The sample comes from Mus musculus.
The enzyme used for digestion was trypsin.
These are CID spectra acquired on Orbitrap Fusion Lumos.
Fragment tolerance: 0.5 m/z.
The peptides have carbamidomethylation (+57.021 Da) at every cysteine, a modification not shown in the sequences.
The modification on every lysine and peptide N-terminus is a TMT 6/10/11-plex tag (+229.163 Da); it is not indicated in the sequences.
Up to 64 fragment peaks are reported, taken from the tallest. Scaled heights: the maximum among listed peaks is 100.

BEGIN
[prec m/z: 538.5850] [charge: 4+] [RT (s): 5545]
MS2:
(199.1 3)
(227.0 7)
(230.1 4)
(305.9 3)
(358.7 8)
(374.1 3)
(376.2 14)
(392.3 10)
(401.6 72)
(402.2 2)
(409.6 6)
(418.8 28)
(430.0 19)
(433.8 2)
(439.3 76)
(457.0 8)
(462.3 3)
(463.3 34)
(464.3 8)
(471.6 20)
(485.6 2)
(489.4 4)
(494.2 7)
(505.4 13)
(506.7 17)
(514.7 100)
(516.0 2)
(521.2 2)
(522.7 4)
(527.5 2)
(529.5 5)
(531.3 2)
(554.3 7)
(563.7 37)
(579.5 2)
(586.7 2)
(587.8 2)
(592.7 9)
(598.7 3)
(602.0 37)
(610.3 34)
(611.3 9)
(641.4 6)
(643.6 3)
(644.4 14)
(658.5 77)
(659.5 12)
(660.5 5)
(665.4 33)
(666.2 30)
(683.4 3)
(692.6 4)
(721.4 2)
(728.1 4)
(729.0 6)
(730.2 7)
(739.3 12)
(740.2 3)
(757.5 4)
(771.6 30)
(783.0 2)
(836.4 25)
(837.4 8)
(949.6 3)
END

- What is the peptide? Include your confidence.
  1. KKEEIPEFSK (0.99)

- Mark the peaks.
  514.7 (b7^3), 658.5 (b5^2), 439.3 (b5^3), 563.7 (b8^3), 602.0 (b4^2), 610.3 (y3), 463.3 (y2), 771.6 (b7^2), 418.8 (y5^2), 836.4 (y5), 471.6 (b6^3), 376.2 (y1), 739.3 (y4), 592.7 (b9^3 or b4-H2O^2), 611.3 (y3 M+1), 837.4 (y5 M+1), 464.3 (y2 M+1), 740.2 (y4 M+1), 949.6 (y6), 721.4 (y4-H2O), 783.0 (y9^2)

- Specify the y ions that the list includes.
  y1, y2, y3, y4, y5, y6 and y9.

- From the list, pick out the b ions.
  b4, b5, b6, b7 and b8.

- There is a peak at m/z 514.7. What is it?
  The peak at m/z 514.7 is assigned to b7^3, which represents the first 7 residues (KKEEIPE), charge 3+.

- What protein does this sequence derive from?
  NADPH--cytochrome P450 reductase (Por, P37040), residues 47 to 56.